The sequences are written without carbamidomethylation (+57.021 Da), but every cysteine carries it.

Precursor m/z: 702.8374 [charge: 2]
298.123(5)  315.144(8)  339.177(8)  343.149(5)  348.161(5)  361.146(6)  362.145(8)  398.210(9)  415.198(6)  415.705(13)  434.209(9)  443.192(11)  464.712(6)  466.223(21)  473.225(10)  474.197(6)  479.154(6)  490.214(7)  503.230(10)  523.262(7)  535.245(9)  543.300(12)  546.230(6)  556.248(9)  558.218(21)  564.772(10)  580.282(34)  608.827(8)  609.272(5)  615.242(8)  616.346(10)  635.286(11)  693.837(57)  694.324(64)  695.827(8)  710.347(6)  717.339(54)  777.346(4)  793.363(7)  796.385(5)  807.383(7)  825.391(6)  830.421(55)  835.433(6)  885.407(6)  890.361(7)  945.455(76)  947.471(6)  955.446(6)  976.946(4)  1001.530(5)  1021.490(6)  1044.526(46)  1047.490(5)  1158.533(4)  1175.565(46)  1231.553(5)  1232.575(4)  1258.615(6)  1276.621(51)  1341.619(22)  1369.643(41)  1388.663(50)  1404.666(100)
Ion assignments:
y4 580.282
y5 717.339
y6 830.421
y7 945.455
y7 2+ 473.225
y8 1044.526
y9 1175.565
y10 1276.621
b7 825.391
y7-NH3 2+ 464.712
y9-NH3 1158.533
y10-H2O 1258.615
b3-H2O 343.149
b4-NH3 443.192
b5-NH3 558.218
b7-H2O 807.383
precursor-H2O 2+ 693.837
precursor-NH3 2+ 694.324
precursor 1404.666
Peptide call: QTMVDLHNQYR (confidence 99%)
Chemical formula: C59H93N19O19S; Precursor error: -1.0 ppm; Bond coverage: 7 of 10; From protein: Peptidase inhibitor 16 (Pi16, Q9ET66); Organism: Mus musculus; Precursor neutral mass: 1403.660 Da

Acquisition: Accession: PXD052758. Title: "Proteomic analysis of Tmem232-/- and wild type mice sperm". Taxonomy: Mus musculus. Sample details: material: sperm from caudal epididymis; time: 8 weeks old; multiplexed genotypes: Tmem232 knockout and wild type. Peptides were produced with trypsin as the protease. These spectra were measured on timsTOF Pro. Fragments with a clear isotope pattern were recalculated as singly charged ions.